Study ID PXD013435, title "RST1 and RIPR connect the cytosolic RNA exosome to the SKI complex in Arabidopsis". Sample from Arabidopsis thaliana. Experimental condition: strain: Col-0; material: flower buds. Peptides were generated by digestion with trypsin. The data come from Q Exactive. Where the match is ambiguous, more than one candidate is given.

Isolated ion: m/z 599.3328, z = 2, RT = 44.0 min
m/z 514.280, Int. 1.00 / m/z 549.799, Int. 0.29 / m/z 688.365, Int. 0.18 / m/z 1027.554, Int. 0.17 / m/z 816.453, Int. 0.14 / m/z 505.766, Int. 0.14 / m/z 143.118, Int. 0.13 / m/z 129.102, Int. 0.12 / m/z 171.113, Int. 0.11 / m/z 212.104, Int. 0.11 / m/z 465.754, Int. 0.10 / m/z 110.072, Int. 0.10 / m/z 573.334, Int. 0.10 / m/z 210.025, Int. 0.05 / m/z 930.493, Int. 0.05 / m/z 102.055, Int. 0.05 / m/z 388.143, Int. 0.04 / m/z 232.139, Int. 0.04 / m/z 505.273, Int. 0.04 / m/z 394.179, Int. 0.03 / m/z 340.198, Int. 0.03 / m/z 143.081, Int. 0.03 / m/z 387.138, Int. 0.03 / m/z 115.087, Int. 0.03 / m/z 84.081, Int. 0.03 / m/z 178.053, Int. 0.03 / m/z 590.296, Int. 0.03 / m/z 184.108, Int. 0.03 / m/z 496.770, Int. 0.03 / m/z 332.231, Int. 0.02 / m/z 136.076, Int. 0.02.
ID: VAPNKDEVLGR (99%)
Calculated mass: 1196.6513 Da; Precursor error: -0.2 ppm; Cleavages seen: 7 of 10; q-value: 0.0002; Residues the ladder does not order: E7-L9, G10-R11
Marked peaks:
84.08 K-NH3 immonium
102.06 E immonium
143.12 a2
171.11 b2
184.11 internal PN-CO
212.10 internal PN
232.14 y2
340.20 internal PNK
465.75 y8++
505.27 y9-H2O++
505.77 y9-NH3++
514.28 y9++
549.80 y10++
573.33 y5
688.37 y6
816.45 y7
930.49 y8
1027.55 y9